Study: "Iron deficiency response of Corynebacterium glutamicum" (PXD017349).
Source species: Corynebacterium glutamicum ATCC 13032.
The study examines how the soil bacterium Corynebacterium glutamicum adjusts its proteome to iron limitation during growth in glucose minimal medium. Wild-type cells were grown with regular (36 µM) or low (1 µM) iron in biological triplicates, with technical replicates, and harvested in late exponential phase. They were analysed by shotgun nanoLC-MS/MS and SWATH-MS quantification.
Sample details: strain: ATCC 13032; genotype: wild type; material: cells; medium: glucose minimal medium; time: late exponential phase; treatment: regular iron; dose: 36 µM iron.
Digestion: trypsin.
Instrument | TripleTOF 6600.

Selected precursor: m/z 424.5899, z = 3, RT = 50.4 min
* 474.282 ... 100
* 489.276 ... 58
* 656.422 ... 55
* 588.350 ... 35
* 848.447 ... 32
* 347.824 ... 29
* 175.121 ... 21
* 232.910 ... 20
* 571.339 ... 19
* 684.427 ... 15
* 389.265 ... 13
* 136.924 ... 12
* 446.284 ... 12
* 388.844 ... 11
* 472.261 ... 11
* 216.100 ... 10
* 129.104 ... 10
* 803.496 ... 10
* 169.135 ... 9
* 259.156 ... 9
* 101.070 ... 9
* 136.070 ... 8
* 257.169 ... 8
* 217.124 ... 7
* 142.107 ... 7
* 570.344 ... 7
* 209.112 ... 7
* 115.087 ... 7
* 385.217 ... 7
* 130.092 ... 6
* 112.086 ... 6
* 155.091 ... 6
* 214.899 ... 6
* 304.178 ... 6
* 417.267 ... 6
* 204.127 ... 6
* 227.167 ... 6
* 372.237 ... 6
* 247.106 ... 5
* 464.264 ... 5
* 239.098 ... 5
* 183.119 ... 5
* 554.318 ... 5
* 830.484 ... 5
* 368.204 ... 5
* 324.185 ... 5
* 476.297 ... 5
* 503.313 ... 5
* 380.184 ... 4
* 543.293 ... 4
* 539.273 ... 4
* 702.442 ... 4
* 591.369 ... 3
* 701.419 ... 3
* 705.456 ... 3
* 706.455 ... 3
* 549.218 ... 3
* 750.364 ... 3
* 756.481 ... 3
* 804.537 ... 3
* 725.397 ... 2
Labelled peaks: 175.121 [y1], 489.276 [y4], 588.350 [y5], 701.419 [y6], 304.178 [b2], 417.267 [b3], 474.282 [b4], 571.339 [b5], 684.427 [b6], 385.217 [y3-NH3], 472.261 [y4-NH3], 570.344 [y5-H2O], 476.297 [y9-NH3++], 554.318 [b5-NH3], 389.265 [a3], 216.100 [int SQ], 101.070 [imm. Q], 112.086 [imm. R-NH3]
Sequence: RFLGPIVSQVR (near certain, 99%)
Formula: C58H98N18O14
Monoisotopic mass: 1270.7510 Da
Error: -2.4 ppm
Backbone bonds with an ion: 7 of 10
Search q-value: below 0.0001
Source protein: Glutamate racemase (murI, Q9XDZ7)
Location: 259-269
Measured neutral mass: 1270.748 Da